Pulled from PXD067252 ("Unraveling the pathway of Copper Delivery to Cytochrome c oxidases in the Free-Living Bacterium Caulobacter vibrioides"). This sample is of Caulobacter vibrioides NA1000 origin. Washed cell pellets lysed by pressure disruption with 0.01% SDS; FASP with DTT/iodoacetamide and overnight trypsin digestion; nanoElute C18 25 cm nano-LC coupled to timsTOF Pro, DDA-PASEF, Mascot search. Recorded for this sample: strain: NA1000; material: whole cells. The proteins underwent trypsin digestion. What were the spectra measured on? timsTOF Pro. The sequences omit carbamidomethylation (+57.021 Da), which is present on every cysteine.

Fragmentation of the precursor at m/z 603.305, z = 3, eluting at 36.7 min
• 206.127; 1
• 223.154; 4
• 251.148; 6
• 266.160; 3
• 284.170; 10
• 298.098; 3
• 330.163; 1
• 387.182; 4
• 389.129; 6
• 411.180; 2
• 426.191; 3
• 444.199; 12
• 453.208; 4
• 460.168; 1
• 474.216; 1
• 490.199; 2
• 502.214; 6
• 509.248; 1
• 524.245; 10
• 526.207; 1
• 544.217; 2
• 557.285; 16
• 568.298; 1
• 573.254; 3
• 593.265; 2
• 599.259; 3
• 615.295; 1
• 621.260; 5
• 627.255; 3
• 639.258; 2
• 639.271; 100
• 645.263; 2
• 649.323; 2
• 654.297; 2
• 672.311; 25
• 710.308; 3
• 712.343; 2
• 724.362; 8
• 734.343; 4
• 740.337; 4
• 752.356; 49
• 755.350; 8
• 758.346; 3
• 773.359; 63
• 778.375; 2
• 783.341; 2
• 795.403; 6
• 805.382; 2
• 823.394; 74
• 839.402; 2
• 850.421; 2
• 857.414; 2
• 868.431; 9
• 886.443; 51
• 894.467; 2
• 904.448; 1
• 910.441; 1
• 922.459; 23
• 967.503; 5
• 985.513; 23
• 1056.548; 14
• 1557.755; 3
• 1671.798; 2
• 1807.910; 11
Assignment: HISDADIAVLTDLCHK, 99%
Modified residues: only the fixed ones | Monoisotopic mass: 1806.8934 Da | Matched intensity: 89% | Cleavages seen: 12 of 15 | Precursor neutral mass: 1806.893 Da | Residues the ladder does not order: H1-I2, S3-D4, H15-K16
Fragment matches:
• 206.127; 1 = n/a
• 223.154; 4 = a2
• 251.148; 6 = b2
• 266.160; 3 = y2-H2O
• 284.170; 10 = y2
• 298.098; 3 = CH internal
• 330.163; 1 = LTD internal
• 387.182; 4 = y6(2+)
• 389.129; 6 = SDAD internal
• 411.180; 2 = LCH internal
• 426.191; 3 = y3-H2O
• 444.199; 12 = y3
• 453.208; 4 = b4
• 460.168; 1 = n/a
• 474.216; 1 = n/a
• 490.199; 2 = TDLC internal
• 502.214; 6 = n/a
• 509.248; 1 = n/a
• 524.245; 10 = b5
• 526.207; 1 = DLCH internal
• 544.217; 2 = n/a
• 557.285; 16 = y4
• 568.298; 1 = n/a
• 573.254; 3 = n/a
• 593.265; 2 = n/a
• 599.259; 3 = n/a
• 615.295; 1 = n/a
• 621.260; 5 = b6-H2O
• 627.255; 3 = n/a
• 639.258; 2 = n/a
• 639.271; 100 = b6
• 645.263; 2 = n/a
• 649.323; 2 = n/a
• 654.297; 2 = y5-H2O
• 672.311; 25 = y5
• 710.308; 3 = n/a
• 712.343; 2 = n/a
• 724.362; 8 = a7
• 734.343; 4 = b7-H2O
• 740.337; 4 = n/a
• 752.356; 49 = b7
• 755.350; 8 = y6-H2O
• 758.346; 3 = n/a
• 773.359; 63 = y6
• 778.375; 2 = n/a
• 783.341; 2 = n/a
• 795.403; 6 = a8
• 805.382; 2 = b8-H2O
• 823.394; 74 = b8
• 839.402; 2 = n/a
• 850.421; 2 = n/a
• 857.414; 2 = n/a
• 868.431; 9 = y7-H2O
• 886.443; 51 = y7
• 894.467; 2 = a9
• 904.448; 1 = b9-H2O
• 910.441; 1 = n/a
• 922.459; 23 = b9
• 967.503; 5 = y8-H2O
• 985.513; 23 = y8
• 1056.548; 14 = y9
• 1557.755; 3 = y14
• 1671.798; 2 = n/a
• 1807.910; 11 = n/a